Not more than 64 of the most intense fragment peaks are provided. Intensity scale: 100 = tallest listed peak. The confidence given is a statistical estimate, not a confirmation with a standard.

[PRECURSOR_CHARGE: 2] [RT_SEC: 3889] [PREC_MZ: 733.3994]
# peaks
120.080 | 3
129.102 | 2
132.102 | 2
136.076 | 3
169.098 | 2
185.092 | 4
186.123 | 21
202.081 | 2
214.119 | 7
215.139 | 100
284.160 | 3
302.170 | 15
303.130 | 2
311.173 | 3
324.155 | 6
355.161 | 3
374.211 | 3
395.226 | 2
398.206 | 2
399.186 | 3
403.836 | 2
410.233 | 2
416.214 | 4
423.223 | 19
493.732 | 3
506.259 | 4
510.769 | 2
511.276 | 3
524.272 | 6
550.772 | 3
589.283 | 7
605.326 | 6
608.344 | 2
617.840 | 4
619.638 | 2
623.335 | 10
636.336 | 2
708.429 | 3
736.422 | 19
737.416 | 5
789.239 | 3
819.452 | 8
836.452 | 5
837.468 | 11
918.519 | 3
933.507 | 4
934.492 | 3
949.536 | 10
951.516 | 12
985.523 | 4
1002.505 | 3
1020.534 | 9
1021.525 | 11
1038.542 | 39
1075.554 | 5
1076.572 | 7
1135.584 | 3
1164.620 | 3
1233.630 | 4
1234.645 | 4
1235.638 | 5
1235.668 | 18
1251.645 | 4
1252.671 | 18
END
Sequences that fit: {"NVPPEVTVLTNSPV": 0.99}
Molecular formula: C65H108N16O22 | Theoretical neutral mass: 1464.7824 Da | Source protein: HLA class II histocompatibility antigen, DR alpha chain (HLA-DRA, P01903) | Species: Homo sapiens | Neutral mass: 1464.784 Da | Residues whose order the peaks leave open: N1-V2, P4-V6, T7-V8, P13-V14
Assigned peaks:
m/z 185.092: int. SP
m/z 186.123: a2
m/z 202.081: int. NS
m/z 214.119: b2
m/z 215.139: y2
m/z 284.160: y3-H2O
m/z 302.170: y3
m/z 303.130: int. TNS
m/z 311.173: b3
m/z 324.155: int. PPE
m/z 398.206: y4-H2O
m/z 399.186: y4-NH3
m/z 416.214: y4
m/z 423.223: int. VPPE
m/z 524.272: int. PPEVT
m/z 608.344: a6
m/z 636.336: b6
m/z 836.452: b8
m/z 949.536: b9
m/z 1164.620: b11
m/z 1235.638: y12-NH3
m/z 1251.645: b12
m/z 1252.671: y12

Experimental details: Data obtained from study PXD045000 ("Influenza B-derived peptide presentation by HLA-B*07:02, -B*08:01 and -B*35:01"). Species of origin: Homo sapiens. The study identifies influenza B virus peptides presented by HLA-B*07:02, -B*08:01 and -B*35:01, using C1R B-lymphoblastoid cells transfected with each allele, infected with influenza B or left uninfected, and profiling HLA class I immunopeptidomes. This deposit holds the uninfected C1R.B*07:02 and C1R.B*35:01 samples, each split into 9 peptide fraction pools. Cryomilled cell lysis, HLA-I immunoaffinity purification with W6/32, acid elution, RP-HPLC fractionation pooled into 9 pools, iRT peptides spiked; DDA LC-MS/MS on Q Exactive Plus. Sample conditions: strain: C1R.B*07:02; material: B-lymphoblastoid cells; genotype: transfected with HLA-B*07:02; treatment: uninfected; extract: HLA class I peptides immunopurified with W6/32 antibody; fraction: pool 2. The experiment did not involve protease digestion of the sample.